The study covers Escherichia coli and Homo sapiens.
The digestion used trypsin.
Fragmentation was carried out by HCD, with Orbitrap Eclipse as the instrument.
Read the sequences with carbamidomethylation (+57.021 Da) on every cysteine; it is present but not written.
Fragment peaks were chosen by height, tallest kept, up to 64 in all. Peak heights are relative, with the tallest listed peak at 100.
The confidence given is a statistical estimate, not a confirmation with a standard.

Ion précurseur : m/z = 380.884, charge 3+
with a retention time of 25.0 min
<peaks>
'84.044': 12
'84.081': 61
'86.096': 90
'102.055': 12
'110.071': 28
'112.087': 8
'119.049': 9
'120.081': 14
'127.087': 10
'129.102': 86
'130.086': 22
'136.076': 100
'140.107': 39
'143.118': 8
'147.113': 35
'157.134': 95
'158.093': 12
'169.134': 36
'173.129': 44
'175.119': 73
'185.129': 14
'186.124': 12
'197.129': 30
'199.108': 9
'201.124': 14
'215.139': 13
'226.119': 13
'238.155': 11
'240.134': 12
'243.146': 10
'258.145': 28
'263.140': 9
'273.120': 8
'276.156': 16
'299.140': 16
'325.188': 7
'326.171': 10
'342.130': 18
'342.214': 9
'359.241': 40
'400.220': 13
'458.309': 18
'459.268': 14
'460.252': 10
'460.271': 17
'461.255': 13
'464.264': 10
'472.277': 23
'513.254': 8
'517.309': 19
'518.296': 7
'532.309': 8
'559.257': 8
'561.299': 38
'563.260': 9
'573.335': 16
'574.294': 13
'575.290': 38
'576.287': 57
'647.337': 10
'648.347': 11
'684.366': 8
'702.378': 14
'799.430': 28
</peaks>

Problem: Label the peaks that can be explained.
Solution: 84.04 -> immonium E-H2O, 84.08 -> immonium K-NH3, 102.06 -> immonium E, 112.09 -> immonium R-NH3, 158.09 -> y1-NH3, 175.12 -> y1, 186.12 -> a2, 325.19 -> b3-NH3, 342.21 -> b3, 359.24 -> y2, 400.22 -> y6(2+), 458.31 -> y3, 464.26 -> y7(2+), 573.34 -> y4, 684.37 -> y5-H2O, 702.38 -> y5, 799.43 -> y6

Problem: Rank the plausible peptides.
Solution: NVKPEDVK(prop)R (probable, 90%)